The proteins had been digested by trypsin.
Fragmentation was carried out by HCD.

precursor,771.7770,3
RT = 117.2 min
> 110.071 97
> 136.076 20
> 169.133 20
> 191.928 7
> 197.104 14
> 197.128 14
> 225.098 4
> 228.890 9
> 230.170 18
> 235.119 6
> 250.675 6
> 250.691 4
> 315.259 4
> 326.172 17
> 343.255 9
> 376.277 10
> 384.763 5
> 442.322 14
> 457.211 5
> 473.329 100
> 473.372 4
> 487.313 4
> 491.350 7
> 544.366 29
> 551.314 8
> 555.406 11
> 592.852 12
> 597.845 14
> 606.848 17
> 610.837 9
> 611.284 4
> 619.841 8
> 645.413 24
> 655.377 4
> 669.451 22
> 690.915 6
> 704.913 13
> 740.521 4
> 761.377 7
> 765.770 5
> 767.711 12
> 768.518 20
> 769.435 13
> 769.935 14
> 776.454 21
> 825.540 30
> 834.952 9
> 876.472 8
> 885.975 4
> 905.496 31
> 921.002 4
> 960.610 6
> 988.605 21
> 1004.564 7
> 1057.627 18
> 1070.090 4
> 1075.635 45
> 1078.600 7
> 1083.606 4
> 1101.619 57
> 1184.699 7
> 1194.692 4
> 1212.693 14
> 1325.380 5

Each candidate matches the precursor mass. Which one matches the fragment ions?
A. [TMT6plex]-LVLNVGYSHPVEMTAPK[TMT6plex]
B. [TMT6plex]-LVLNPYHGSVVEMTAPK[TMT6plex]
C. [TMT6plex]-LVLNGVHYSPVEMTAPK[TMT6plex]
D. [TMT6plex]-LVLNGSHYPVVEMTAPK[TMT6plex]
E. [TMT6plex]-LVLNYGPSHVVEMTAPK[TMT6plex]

Option A, [TMT6plex]-LVLNVGYSHPVEMTAPK[TMT6plex].

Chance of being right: 0.99
Assignments: {"110.071": "imm(H)", "136.076": "imm(Y)", "169.133": "internal-PV-CO", "197.104": "internal-SH-CO", "197.128": "internal-PV", "225.098": "internal-SH", "230.170": "intact tag", "235.119": "internal-HP", "315.259": "a1", "326.172": "internal-PVE", "343.255": "b1", "376.277": "y1", "442.322": "b2", "457.211": "internal-PVEM", "473.329": "y2", "544.366": "y3", "551.314": "y8²⁺", "555.406": "b3", "597.845": "b9-H2O²⁺", "606.848": "b9²⁺", "610.837": "y9-H2O²⁺", "619.841": "y9²⁺", "645.413": "y4", "655.377": "b10²⁺", "669.451": "b4", "704.913": "b11²⁺", "740.521": "a5", "765.770": "precursor-H2O³⁺", "768.518": "b5", "769.435": "b12²⁺", "769.935": "b12²⁺ 13C", "776.454": "y5", "825.540": "b6", "834.952": "b13²⁺", "876.472": "b14-H2O²⁺", "905.496": "y6", "921.002": "b15²⁺", "960.610": "a7", "988.605": "b7", "1004.564": "y7", "1057.627": "b8-H2O", "1075.635": "b8", "1083.606": "y8-H2O", "1101.619": "y8", "1184.699": "a9", "1194.692": "b9-H2O", "1212.693": "b9"}